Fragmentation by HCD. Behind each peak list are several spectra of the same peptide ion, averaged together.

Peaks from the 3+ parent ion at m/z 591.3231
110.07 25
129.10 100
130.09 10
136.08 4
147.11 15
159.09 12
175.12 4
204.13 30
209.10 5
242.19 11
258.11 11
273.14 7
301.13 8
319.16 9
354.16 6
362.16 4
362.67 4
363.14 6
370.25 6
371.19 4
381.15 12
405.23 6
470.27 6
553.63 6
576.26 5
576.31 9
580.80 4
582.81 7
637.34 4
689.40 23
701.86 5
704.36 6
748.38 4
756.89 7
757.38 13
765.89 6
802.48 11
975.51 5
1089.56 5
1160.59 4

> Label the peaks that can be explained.
y1 147.11
y2 204.13
y3 319.16
y5 576.26
y6 704.36
y9 975.51
y10 1089.56
y11 1160.59
y11++ 580.80
y12++ 637.34
y13++ 701.86
y14++ 765.89
y15+++ 553.63
b2 242.19
b3 370.25
y1-H2O 129.10
y1-NH3 130.09
y14-H2O++ 756.89
y14-NH3++ 757.38
int QEL 371.19

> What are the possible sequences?
LKQELANGTLKQEN(deam)GK (confidence 99%)